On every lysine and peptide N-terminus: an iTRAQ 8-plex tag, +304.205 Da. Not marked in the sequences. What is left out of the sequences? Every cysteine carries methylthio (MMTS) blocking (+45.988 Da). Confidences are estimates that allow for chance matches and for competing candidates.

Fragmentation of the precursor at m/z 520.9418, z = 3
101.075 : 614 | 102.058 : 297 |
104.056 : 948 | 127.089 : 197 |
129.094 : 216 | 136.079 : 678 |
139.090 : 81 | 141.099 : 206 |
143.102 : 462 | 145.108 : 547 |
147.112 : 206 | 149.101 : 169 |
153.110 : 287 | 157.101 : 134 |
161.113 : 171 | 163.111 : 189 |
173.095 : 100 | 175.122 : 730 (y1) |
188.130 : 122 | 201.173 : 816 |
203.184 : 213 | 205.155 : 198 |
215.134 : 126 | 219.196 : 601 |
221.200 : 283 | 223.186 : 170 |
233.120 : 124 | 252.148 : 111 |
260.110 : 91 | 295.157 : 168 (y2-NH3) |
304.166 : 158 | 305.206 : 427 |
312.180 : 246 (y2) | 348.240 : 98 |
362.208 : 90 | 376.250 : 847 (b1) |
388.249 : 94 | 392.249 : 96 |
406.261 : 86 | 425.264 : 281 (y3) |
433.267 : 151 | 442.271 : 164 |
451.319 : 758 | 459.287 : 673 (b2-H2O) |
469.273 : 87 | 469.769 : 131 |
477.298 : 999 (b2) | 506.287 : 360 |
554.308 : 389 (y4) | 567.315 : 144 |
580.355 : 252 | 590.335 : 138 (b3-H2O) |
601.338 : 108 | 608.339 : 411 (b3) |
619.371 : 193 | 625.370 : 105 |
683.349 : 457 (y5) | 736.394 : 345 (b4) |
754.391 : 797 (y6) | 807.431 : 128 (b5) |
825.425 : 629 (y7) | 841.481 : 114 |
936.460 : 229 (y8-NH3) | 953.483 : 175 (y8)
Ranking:
1) ATMQAAEELHR | 0.99
Calculated monoisotopic mass: 1559.8033 Da | Precursor mass error: +0.2 ppm | Matched intensity: 39% | Backbone bonds with an ion: 10 of 10 | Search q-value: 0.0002 | Residues whose order the peaks leave open: none

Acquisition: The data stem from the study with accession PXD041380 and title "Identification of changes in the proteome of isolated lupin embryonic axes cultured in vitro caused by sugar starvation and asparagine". Species listed for the study: Lupinus albus and Lupinus mutabilis. Experimental condition: material: embryonic axes; time: 96 h in vitro culture; medium: Heller medium. The digesting enzyme was trypsin. The data come from Q Exactive.